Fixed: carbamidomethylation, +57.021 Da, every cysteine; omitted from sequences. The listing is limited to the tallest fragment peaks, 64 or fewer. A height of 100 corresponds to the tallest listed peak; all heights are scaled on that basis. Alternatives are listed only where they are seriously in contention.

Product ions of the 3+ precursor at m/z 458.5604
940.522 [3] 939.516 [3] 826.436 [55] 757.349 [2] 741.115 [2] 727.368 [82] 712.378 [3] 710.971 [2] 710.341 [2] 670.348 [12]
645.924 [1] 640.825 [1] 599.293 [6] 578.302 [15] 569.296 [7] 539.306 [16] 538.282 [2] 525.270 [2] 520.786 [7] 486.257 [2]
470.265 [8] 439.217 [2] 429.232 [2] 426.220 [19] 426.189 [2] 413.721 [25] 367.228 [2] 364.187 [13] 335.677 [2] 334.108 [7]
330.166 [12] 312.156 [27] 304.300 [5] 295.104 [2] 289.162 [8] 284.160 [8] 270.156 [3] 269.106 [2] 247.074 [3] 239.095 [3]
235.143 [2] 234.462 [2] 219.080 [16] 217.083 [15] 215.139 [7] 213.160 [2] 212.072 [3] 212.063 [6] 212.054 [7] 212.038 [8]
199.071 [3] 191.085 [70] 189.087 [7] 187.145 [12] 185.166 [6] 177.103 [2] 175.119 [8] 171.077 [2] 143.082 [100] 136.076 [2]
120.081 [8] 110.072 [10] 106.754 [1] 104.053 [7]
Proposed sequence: SMDTIVGMLHNR (very strong)
Mods: none; Error: +0.2 ppm; Bond coverage: 10 of 11; Measured neutral mass: 1372.659 Da
Labelled peaks:
* 104.05 = M immonium
* 110.07 = H immonium
* 175.12 = y1+
* 185.17 = internal-IV-CO
* 187.15 = internal-TI-CO
* 189.09 = internal-DT-CO
* 191.09 = a2+
* 199.07 = internal-DT-H2O
* 213.16 = internal-IV
* 215.14 = internal-TI
* 217.08 = internal-DT
* 219.08 = b2+
* 247.07 = internal-MD
* 270.16 = y4++
* 289.16 = y2+
* 312.16 = internal-DTI-H2O
* 330.17 = internal-DTI
* 334.11 = b3+
* 335.68 = y5++
* 364.19 = y6++
* 413.72 = y7++
* 426.22 = y3+
* 429.23 = internal-DTIV
* 470.27 = y8++
* 520.79 = y9++
* 539.31 = y4+
* 569.30 = y10-H2O++
* 578.30 = y10++
* 670.35 = y5+
* 710.34 = y6-NH3+
* 727.37 = y6+
* 826.44 = y7+
* 939.52 = y8+
* 940.52 = y8+ 13C

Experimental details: organism=Homo sapiens. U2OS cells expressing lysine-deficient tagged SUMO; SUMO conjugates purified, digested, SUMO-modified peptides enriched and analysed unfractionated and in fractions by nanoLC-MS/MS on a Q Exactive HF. Sample details: strain: U2OS; material: cells; method: Q Exactive HF; fraction: F6. The proteins had been digested by trypsin. The fragments were produced by HCD.